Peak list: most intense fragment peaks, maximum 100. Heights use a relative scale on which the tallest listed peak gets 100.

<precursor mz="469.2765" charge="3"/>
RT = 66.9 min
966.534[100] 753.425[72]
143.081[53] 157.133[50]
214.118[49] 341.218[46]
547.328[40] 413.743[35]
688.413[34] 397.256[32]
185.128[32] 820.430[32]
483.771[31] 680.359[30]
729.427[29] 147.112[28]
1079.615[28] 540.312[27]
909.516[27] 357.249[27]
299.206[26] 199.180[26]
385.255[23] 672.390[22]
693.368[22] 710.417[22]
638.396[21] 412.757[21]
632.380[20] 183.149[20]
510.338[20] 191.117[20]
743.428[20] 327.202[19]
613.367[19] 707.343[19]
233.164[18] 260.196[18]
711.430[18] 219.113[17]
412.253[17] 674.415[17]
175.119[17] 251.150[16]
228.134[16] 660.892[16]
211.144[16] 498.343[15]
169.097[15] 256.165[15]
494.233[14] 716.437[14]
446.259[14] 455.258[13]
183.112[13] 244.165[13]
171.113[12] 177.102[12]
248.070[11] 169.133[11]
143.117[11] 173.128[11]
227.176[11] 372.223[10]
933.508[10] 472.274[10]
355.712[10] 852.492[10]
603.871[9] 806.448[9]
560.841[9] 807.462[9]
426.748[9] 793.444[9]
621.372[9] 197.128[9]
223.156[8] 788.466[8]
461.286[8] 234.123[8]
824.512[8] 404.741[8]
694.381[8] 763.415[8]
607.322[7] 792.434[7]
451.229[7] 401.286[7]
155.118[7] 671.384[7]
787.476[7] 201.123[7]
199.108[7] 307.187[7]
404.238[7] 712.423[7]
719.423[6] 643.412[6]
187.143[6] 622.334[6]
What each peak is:
147.112	y(1)
260.196	y(2)
397.256	y(3)
510.338	y(4)
638.396	y(5)
753.425	y(6)
852.492	y(7)
426.748	y(7)²⁺
909.516	y(8)
455.258	y(8)²⁺
966.534	y(9)
483.771	y(9)²⁺
1079.615	y(10)
540.312	y(10)²⁺
143.081	b(2)
214.118	b(3)
327.202	b(4)
621.372	y(5)-NH3
446.259	y(8)-H2O²⁺
299.206	a(4)
228.134	internal LGG
256.165	internal AAI
341.218	internal ILGG
494.233	internal DQIH
Candidate peptides:
- AAAILGGVDQIHIK (prob. 99%)
Modifications: none
Elemental formula: C63H108N18O18
Precursor error: -0.9 ppm
Matched intensity: 38%
Neutral mass: 1404.808 Da
Order not shown by the fragments: none

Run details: Derived from Homo sapiens. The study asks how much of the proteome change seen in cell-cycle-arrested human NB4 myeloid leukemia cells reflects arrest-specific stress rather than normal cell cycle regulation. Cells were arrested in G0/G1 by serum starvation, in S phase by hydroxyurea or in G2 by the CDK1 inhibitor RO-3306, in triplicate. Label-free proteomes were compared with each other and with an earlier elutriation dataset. Experimental condition: strain: NB4; material: cells; medium: RPMI-1640; method: label-free nanoLC-MS/MS, Q Exactive, Top10 HCD. Fragmentation = HCD.